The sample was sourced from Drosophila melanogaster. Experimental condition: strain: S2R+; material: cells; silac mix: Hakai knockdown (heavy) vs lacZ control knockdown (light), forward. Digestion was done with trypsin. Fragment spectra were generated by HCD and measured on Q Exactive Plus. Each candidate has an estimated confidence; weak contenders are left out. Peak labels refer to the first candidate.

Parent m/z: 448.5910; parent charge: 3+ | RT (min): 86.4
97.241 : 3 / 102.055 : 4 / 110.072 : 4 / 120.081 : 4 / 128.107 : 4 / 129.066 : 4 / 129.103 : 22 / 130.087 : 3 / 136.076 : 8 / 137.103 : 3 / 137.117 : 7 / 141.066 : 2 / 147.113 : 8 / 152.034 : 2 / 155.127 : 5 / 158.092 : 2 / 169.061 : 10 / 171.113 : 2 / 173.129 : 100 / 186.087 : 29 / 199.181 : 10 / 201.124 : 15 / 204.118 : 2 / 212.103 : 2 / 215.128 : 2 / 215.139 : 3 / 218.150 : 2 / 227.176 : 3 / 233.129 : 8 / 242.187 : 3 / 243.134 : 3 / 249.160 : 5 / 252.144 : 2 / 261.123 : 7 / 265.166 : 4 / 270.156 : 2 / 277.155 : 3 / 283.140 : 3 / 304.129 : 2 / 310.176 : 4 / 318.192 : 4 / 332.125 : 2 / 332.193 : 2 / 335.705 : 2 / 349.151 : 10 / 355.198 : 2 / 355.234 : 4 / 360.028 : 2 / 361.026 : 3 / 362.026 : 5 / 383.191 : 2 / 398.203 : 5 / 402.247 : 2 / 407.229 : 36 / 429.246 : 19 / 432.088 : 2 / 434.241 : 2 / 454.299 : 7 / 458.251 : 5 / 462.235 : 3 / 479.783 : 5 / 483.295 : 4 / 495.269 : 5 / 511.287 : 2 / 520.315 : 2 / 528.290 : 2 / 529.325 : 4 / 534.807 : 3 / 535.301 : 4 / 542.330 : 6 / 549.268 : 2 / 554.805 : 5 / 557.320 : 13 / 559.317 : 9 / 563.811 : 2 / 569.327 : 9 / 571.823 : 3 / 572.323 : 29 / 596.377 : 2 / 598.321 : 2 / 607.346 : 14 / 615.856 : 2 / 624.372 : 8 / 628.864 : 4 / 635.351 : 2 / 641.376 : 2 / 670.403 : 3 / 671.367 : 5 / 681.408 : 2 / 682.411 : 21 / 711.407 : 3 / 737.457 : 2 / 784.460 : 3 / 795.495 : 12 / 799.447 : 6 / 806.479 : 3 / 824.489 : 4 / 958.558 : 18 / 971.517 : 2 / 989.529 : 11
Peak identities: 136.076 imm Y; 137.117 y1-H2O+; 155.127 y1+; 173.129 a2+; 201.124 b2+; 318.192 y2+; 349.151 int. GQY; 454.299 y3+; 462.235 int. LGQY; 479.783 y7++; 528.290 int. LDK(+8)Y; 534.807 y8-H2O++; 535.301 y8-NH3++; 549.268 b5+; 563.811 y9-NH3++; 569.327 y4+; 572.323 y9++; 628.864 y10++; 682.411 y5+; 795.495 y6+; 958.558 y7+
Leading candidate: SLGQYILDK(+8)YK(+8), probability 99%
Modifications: a heavy SILAC label on K9 and a heavy SILAC label on K11
Matched intensity: 41%
Bond coverage: 9 of 10
Taxon: Drosophila melanogaster
Precursor neutral mass: 1342.751 Da